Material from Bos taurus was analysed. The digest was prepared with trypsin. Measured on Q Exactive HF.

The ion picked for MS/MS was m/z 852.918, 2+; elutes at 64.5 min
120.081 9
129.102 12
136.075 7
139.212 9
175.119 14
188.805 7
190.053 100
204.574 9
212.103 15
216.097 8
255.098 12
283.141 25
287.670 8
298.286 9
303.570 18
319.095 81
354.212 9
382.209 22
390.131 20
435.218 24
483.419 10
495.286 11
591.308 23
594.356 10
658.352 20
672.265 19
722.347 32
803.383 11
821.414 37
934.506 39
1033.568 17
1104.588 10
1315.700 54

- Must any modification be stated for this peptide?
  Yep: acetylation on the N-terminus and oxidation on M1.

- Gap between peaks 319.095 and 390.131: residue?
  Gap 71.036: alanine (A), residue mass 71.037.

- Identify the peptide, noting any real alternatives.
  [+42.0106]-M[+15.9949]EAPNAVLVMGVSGSGK 0.99

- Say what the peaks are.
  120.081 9 unknown
129.102 12 y1-H2O
136.075 7 unknown
139.212 9 unknown
175.119 14 unknown
188.805 7 unknown
190.053 100 b1
204.574 9 unknown
212.103 15 int(PN)
216.097 8 unknown
255.098 12 b2-CH4SO
283.141 25 int(APN)
287.670 8 unknown
298.286 9 unknown
303.570 18 unknown
319.095 81 b2
354.212 9 unknown
382.209 22 int(PNAV)
390.131 20 b3
435.218 24 y5
483.419 10 unknown
495.286 11 unknown
591.308 23 y7
594.356 10 int(PNAVLV)
658.352 20 y14²⁺
672.265 19 b6
722.347 32 y8
803.383 11 unknown
821.414 37 y9
934.506 39 y10
1033.568 17 y11
1104.588 10 unknown
1315.700 54 y14

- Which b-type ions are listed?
  b1, b2, b3 and b6.

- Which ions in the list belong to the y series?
  y5, y7, y8, y9, y10, y11 and y14.

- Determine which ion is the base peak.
  Ion b1 is the peak at m/z 190.053: the first residue (M), charge 1+.